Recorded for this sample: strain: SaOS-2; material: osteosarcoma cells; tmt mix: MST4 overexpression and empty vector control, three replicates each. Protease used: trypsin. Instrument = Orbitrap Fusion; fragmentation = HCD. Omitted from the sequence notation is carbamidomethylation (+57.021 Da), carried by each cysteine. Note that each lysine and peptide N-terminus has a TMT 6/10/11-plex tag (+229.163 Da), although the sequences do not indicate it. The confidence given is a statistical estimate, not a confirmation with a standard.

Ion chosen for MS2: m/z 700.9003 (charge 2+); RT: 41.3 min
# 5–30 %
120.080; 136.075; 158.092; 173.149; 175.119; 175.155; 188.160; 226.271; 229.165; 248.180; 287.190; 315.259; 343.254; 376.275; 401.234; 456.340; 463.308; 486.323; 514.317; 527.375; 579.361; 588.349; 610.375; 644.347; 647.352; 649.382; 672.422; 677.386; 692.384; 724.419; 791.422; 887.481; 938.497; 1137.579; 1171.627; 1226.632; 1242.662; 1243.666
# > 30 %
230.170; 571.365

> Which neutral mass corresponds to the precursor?
The expression (m/z − 1.00728) × 2 evaluates to 1399.786 Da.

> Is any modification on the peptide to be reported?
Negative.

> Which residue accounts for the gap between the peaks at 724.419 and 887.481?
A residue mass of 163.063, that of tyrosine (Y), matches the observed gap of 163.062.

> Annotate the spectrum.
376.275 = y1 +K, 463.308 = y2 +S, 610.375 = y3 +F, 724.419 = y4 +N, 887.481 = y5 +Y, 287.190 = b1 +G, 401.234 = b2 +N, 514.317 = b3 +L, 677.386 = b4 +Y, 791.422 = b5 +N, 938.497 = b6 +F, 486.323 = a3, 649.382 = a4, 692.384 = p-NH3^2+, 120.080 = F immonium, 136.075 = Y immonium, 230.170 = intact tag

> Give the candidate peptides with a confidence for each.
GNLYNFSK - 0.99

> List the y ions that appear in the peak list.
y1, y2, y3, y4 and y5.

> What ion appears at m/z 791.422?
m/z: 791.422 | Ion: b5 | Description: the first 5 residues (GNLYN), charge 1+

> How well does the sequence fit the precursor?
Calculated m/z: 700.9005; error: -0.4 ppm.

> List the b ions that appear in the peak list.
b1, b2, b3, b4, b5 and b6.